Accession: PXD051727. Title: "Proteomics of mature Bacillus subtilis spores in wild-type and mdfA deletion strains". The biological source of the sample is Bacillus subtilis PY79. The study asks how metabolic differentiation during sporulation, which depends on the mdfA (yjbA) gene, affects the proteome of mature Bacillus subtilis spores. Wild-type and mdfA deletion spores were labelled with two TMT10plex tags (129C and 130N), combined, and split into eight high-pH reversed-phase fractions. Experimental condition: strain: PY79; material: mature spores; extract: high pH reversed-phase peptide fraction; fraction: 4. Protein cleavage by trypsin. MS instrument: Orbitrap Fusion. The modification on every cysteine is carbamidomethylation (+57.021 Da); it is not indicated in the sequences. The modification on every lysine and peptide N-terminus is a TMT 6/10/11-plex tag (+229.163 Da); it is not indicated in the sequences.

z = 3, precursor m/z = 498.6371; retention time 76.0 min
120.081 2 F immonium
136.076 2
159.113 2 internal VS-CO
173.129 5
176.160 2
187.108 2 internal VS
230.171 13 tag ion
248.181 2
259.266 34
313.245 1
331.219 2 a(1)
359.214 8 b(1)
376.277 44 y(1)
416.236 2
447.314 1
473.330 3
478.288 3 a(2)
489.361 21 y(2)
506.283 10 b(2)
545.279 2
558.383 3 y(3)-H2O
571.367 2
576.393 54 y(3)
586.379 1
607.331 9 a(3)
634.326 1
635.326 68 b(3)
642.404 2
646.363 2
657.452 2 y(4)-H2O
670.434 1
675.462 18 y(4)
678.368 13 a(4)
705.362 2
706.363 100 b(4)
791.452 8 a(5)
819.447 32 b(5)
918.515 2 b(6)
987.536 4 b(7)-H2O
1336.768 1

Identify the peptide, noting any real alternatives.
{"EFEAIVSLK": "99%"}

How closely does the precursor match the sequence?
The mass error is -0.8 ppm, as the calculated m/z is 498.6375.